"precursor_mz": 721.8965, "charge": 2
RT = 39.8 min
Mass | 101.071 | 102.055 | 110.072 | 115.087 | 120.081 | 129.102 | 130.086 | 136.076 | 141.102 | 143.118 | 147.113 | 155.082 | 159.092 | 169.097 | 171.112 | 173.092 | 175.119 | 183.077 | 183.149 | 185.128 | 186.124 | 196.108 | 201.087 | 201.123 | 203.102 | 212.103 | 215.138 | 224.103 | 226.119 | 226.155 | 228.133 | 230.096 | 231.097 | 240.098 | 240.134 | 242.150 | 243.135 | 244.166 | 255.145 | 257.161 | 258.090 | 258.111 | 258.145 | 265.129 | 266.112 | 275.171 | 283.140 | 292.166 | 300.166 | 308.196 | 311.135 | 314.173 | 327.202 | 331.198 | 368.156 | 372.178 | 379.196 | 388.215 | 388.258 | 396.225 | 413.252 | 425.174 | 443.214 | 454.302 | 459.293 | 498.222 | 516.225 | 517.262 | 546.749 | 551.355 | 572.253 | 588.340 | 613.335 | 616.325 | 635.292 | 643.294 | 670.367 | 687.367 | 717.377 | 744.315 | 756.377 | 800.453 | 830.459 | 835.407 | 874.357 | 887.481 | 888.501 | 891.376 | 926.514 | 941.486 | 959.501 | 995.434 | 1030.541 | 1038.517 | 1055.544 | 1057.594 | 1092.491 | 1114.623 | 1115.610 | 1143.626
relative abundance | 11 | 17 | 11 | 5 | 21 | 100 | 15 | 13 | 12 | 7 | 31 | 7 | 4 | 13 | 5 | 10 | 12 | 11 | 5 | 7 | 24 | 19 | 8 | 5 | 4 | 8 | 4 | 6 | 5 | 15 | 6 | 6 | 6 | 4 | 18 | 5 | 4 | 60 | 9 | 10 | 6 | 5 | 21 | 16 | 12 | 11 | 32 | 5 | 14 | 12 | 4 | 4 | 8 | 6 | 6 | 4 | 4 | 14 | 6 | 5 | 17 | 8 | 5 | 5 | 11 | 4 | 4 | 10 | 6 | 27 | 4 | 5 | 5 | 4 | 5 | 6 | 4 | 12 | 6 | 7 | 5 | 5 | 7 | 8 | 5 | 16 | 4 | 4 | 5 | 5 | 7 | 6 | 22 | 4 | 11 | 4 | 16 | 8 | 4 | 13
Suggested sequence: (+57.02)-NKLAELEEALQK
Conf.: 0.65
Lower-ranked matches: NK(+57.02)LAELEEALQK (0.05)
Positional isomers that this scan does not fully resolve.
Observed mass: 1441.778 Da
What each peak is, assuming the first: {"Imm-Q": 101.071, "Imm-E": 102.055, "y1-H2O+": 129.102, "y1-NH3+": 130.086, "y1+": 147.113, "y2-H2O+": 257.161, "y2-NH3+": 258.145, "y2+": 275.171, "b2-NH3+": 283.140, "b2+": 300.166, "LAE internal": 314.173, "ELE internal": 372.178, "y3+": 388.258, "b3-NH3+": 396.225, "b3+": 413.252, "AELE internal": 443.214, "y4+": 459.293, "y5+": 588.340, "b5+": 613.335, "y6+": 717.377, "y7+": 830.459, "y8-H2O+": 941.486, "y8+": 959.501, "y9+": 1030.541, "b9-NH3+": 1038.517, "b9+": 1055.544, "y10+": 1143.626}

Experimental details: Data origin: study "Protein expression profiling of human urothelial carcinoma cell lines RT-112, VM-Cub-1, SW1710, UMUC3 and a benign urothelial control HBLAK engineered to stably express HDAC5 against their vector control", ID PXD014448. In terms of species, the sample is from Homo sapiens. Conditions of this sample: strain: HBLAK; material: cultured cells; genotype: empty vector control; health: benign urothelial; medium: CnT-Prime epithelial culture medium. The protease here was trypsin. Note that the data were acquired on Q Exactive with HCD fragmentation.